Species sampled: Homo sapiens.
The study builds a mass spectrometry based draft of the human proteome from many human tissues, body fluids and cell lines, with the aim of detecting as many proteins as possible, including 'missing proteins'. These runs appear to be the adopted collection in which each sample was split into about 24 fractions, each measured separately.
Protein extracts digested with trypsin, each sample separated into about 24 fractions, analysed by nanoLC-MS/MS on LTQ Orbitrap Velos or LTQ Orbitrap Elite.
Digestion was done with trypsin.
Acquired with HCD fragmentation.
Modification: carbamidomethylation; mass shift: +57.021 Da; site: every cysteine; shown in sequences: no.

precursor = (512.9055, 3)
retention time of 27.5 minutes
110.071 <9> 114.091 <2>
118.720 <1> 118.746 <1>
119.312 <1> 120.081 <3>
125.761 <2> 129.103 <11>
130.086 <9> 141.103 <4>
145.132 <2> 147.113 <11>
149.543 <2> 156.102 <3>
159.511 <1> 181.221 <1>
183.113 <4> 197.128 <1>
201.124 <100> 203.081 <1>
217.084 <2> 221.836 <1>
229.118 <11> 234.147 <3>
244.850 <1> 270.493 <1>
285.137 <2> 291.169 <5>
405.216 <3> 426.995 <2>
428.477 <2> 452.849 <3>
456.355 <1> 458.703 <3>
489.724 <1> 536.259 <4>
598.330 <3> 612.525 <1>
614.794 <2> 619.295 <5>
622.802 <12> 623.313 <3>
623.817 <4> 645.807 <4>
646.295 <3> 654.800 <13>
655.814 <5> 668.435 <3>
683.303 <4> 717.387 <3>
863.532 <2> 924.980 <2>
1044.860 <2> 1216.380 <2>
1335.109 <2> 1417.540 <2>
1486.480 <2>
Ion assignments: y1 at 147.113, y2 at 234.147, y3 at 291.169, y4 at 405.216, y5 at 536.259, y6 at 683.303, y10^2 at 619.295, y11^2 at 654.800, b2 at 229.118, b6 at 717.387, y1-H2O at 129.103, y1-NH3 at 130.086, y11-H2O^2 at 645.807, y11-NH3^2 at 646.295, a2 at 201.124, internal FH at 285.137, imm(H) at 110.071, imm(F) at 120.081
Best candidate: DIANRFHM[Oxidation]MNGSK
Certainty: good, 90%
Could also be: DIANRFHMM[Oxidation]NGSK (speculative, 10%)
PTMs: oxidation on M8 | Elemental formula: C63H101N21O20S2 | Calculated mass: 1535.6973 Da | Mass error: -1.7 ppm | Intensity explained: 69% | Protein match: Isoleucine--tRNA ligase, mitochondrial (IARS2, Q9NSE4) | Position in protein: 134-146 | Protein's organism: Homo sapiens | Neutral mass: 1535.695 Da | Residues the ladder does not order: D1-I2, N4-F6